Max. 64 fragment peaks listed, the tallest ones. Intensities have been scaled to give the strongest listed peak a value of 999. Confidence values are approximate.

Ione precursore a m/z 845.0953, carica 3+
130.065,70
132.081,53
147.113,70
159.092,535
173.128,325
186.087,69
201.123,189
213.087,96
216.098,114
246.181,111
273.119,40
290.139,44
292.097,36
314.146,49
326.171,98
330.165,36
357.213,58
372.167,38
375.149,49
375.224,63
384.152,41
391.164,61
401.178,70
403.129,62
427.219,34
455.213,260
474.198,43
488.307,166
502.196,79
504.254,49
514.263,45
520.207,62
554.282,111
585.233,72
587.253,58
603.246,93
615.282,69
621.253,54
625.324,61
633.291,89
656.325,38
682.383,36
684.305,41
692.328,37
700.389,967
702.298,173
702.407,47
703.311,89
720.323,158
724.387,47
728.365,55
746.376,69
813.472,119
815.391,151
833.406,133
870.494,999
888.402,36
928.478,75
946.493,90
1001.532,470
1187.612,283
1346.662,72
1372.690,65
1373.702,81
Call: SIEGSM(+15.99)VILSQGQWMGLPDLEVK
Conf.: almost certain
Elemental formula: C111H181N27O36S2 | Precursor error: +1.4 ppm | Intensity explained: 82% | Cleavages seen: 16 of 22 | From protein: Oxidative stress-induced growth inhibitor 1 (OSGIN1, Q9UJX0) | Species: Homo sapiens | Order not fixed by the main ion series: S1-I2, G4-M6, S10-Q11, G12-Q13, P18-D19
Peak identities: 147.113 -> y1+, 246.181 -> y2+, 375.224 -> y3+, 488.307 -> y4+, 700.389 -> y6+, 813.472 -> y7+, 870.494 -> y8+, 1001.532 -> y9+, 1187.612 -> y10+, 1372.690 -> y12+, 201.123 -> b2+, 330.165 -> b3+, 621.253 -> b6+, 720.323 -> b7+, 833.406 -> b8+, 946.493 -> b9+, 1346.662 -> b13+, 357.213 -> y3-H2O+, 682.383 -> y6-H2O+, 603.246 -> b6-H2O+, 656.325 -> b7-CH4SO+, 815.391 -> b8-H2O+, 928.478 -> b9-H2O+, 173.128 -> a2+, 692.328 -> a7+, 186.087 -> internal QG, 213.087 -> internal PD, 216.098 -> internal SQ, 273.119 -> internal SQG, 292.097 -> internal GSM(+15.99), 314.146 -> internal QGQ, 326.171 -> internal LPD, 372.167 -> internal GQW, 375.149 -> internal WMG, 391.164 -> internal GSM(+15.99)V, 401.178 -> internal SQGQ, 455.213 -> internal PDLE, 554.282 -> internal PDLEV, 159.092 -> immonium W, 1373.702 -> y12+ M+1

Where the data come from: The sample derives from Homo sapiens. Fragmentation mode: HCD.